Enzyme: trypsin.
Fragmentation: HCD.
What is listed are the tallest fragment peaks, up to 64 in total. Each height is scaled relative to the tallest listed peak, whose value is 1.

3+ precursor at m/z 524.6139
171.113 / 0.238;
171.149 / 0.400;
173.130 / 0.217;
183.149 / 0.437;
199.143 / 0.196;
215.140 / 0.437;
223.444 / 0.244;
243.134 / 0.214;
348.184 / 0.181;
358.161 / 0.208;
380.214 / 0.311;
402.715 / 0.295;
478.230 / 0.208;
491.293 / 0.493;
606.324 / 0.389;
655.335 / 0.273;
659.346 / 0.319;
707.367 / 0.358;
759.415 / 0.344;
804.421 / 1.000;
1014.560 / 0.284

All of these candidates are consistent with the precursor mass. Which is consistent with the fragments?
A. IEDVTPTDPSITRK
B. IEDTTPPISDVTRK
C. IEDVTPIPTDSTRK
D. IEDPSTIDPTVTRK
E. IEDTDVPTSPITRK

Answer C: IEDVTPIPTDSTRK. b and y ions matched: 4 for A, 2 for B, 9 for C, 2 for D and 2 for E.

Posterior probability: 99%
Annotation:
804.421,y7
491.293,y4
215.140,a2
606.324,y5
707.367,y6
402.715,y7 2+
1014.560,y9
655.335,b6
243.134,b2
358.161,b3